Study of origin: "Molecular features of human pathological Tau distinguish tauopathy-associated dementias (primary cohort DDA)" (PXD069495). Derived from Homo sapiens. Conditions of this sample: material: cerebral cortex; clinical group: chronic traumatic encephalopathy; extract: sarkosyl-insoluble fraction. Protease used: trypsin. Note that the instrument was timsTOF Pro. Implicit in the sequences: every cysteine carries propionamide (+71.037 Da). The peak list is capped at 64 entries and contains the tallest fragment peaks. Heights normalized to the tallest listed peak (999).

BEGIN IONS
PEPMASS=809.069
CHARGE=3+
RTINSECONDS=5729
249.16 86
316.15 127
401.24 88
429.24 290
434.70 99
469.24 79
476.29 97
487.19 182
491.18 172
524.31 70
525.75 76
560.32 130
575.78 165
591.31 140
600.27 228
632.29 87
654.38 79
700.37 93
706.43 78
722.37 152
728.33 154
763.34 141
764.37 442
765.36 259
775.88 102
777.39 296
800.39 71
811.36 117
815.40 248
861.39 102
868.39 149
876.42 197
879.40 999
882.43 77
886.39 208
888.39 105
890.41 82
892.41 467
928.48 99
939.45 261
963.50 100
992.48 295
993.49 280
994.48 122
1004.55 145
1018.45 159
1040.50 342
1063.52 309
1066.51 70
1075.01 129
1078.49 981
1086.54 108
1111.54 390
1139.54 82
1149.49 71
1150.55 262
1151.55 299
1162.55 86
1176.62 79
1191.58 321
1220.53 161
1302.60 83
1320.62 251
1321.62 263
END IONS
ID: IYPEEMIQTGISAIDGM(ox)NSIAR, 99%
Formula: C103H169N27O36S2
Calculated monoisotopic mass: 2424.1665 Da
Cleavages seen: 11 of 21
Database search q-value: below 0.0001
Protein: V-type proton ATPase subunit B, brain isoform (ATP6V1B2, P21281)
Residues: 164-185
Species: Homo sapiens
Neutral mass: 2424.185 Da
Residues the ladder does not order: I1-Y2, P3-E5, Q8-G10, G16-M17, N18-R22
Fragment annotation:
a2: 249.16
int(PEEM): 487.19
y5: 560.32
y11++: 575.78
int(PEEMI): 600.27
b5: 632.29
int(PEEMIQ): 728.33
b6: 763.34
y7: 764.37
y8-CH4SO: 815.40
y8-H2O: 861.39
b7: 876.42
y8: 879.40
y9-CH4SO: 928.48
y9: 992.48
y10: 1063.52
y20-NH3++: 1066.51
y20++: 1075.01
y11: 1150.55
y11 13C: 1151.55
b10: 1162.55